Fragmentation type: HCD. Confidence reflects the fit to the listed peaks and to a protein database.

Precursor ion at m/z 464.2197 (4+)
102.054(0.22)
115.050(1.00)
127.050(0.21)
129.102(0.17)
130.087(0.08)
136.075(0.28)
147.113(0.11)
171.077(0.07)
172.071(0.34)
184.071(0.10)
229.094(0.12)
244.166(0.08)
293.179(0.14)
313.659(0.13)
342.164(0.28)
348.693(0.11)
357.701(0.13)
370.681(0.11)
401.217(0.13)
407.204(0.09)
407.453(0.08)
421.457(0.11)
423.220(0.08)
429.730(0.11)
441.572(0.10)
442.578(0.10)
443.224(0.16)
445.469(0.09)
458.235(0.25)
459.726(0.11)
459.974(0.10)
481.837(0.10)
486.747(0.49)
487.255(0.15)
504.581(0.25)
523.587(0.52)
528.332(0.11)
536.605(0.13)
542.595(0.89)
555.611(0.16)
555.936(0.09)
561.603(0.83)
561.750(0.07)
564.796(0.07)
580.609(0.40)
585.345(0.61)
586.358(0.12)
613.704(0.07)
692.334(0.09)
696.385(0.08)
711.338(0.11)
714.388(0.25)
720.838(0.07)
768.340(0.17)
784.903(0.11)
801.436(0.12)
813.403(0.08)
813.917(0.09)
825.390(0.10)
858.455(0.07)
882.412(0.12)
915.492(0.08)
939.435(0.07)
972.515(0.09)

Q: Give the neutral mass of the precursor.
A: (m/z − 1.00728) × 4 = 1852.850 Da.

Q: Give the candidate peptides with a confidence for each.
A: GGGGGGGRYYGGGSEGGRAPK 0.99

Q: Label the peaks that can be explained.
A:
mz,ion
102.05,imm. E
115.05,b2
129.10,y1-H2O
130.09,y1-NH3
136.08,imm. Y
147.11,y1
172.07,b3
229.09,b4
244.17,y2
293.18,y6^2+
348.69,y7-H2O^2+
357.70,y7^2+
401.22,y8^2+
421.46,y18^4+
429.73,y9^2+
458.24,y10^2+
459.73,precursor-H2O^4+
459.97,precursor-H2O^4+ M+1
486.75,y11^2+
504.58,y15^3+
523.59,y16^3+
528.33,y5
542.60,y17^3+
561.60,y18^3+
561.75,b14-H2O^2+
580.61,y19^3+
585.35,y6
696.39,y7-H2O
714.39,y7
801.44,y8
813.40,y17^2+
858.46,y9